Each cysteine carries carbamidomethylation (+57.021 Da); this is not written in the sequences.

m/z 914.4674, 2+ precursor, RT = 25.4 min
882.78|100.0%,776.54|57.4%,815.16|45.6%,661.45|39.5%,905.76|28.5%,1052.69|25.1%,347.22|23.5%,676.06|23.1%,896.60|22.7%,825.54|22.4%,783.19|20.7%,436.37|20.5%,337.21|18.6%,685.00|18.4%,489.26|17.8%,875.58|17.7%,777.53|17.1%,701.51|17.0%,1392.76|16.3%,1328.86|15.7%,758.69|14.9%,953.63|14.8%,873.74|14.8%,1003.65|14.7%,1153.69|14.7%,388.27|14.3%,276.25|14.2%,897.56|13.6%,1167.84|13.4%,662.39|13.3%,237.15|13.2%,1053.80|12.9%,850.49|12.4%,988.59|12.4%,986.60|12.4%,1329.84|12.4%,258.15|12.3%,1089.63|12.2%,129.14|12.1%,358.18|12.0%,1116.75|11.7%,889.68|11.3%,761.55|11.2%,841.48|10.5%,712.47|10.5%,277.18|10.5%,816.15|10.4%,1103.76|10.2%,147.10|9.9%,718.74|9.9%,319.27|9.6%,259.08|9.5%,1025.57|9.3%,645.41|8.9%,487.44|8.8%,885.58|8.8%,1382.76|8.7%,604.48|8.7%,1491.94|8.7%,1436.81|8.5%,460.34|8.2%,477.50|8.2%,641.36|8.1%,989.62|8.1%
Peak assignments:
147.10: y1
276.25: y2
347.22: y3
460.34: y4
604.48: y6
661.45: y7
776.54: y8
875.58: y9
1003.65: y10
1116.75: y11
1392.76: y13
1491.94: y14
815.16: y15^2
850.49: y16^2
337.21: b3
436.37: b4
712.47: b6
825.54: b7
953.63: b8
477.50: b8^2
1052.69: b9
129.14: y1-18
986.60: y10-17
319.27: b3-18
841.48: b16^2 or y16-18^2
905.76: parent-18^2
662.39: y7 isotope
777.53: y8 isotope
1053.80: b9 isotope
Best match: KAHVM[Oxidation]EIQVN[Deamidated]GGSIAEK (95%)
Modified residues: oxidation on M5 and deamidation on N10
Chemical formula: C77H130N22O27S
Theoretical neutral mass: 1826.9196 Da
Explained intensity: 49%
Protein's organism: Toxoplasma gondii
Measured neutral mass: 1826.920 Da
Stretches of unproven order: M5-E6, G12-S13

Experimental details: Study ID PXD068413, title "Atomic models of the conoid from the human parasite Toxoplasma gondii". Source species: Toxoplasma gondii. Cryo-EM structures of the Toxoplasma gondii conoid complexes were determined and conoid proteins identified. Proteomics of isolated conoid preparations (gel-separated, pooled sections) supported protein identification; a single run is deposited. Proteolytic enzyme: trypsin. Acquired on Orbitrap Eclipse. Expect fragment mass errors of up to 0.5 m/z.